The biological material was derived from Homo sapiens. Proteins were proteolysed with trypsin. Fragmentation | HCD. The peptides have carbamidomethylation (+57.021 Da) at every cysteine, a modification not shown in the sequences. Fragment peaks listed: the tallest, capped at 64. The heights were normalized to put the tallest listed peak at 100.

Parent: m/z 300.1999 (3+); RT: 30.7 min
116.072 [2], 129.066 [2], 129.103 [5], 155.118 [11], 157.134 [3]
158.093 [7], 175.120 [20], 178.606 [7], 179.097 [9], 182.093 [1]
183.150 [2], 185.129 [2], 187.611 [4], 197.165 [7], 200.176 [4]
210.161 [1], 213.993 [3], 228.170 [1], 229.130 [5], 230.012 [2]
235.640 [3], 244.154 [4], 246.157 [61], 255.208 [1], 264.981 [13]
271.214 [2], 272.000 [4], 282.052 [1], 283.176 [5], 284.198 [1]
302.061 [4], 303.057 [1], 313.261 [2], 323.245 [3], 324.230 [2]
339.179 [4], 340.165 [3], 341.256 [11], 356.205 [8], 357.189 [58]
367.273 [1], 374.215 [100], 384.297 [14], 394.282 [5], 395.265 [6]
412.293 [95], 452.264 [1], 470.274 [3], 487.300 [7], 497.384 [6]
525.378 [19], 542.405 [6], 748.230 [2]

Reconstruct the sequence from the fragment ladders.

At charge 3+, a precursor m/z of 300.1999 gives a neutral mass of 897.578 Da.

y ladder as read from the C-terminus, with water plus a proton (19.018) as the base:
y1 175.120: +156.102 = R
y2 246.157: +71.037 = A
y3 374.215: +128.058 = Q
y4 487.300: +113.085 = L/I
Whole peptide (MH+) minus the last y ion: 411.29 = unidentified residues

b series (read from the N-terminus; start 1.007, a proton):
b2 228.170: +227.163 = a gap consistent with K + V
b3 341.256: +113.086 = L/I
b4 412.293: +71.037 = A
b5 525.378: +113.085 = L/I
Remaining mass between the last b ion and MH+ - H2O: 355.20 = unidentified residues

Combined: <227.163>LALQAR. These steps give only the mass of each gap. Any L could be I.

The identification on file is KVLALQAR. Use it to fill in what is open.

- KV: calculated 227.163, observed 227.163
Total: 897.576 Da calculated, 897.578 Da from the precursor.

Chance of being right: 0.99
Fragment matches:
  175.120 y1
  246.157 y2
  374.215 y3
  187.611 y3^2+
  487.300 y4
  244.154 y4^2+
  228.170 b2
  341.256 b3
  412.293 b4
  525.378 b5
  158.093 y1-NH3
  229.130 y2-NH3
  356.205 y3-H2O
  357.189 y3-NH3
  179.097 y3-NH3^2+
  470.274 y4-NH3
  235.640 y4-NH3^2+
  210.161 b2-H2O
  323.245 b3-H2O
  324.230 b3-NH3
  394.282 b4-H2O
  395.265 b4-NH3
  200.176 a2
  313.261 a3
  384.297 a4
  497.384 a5
  157.134 int. LA-CO
  185.129 int. LA
  284.198 int. VLA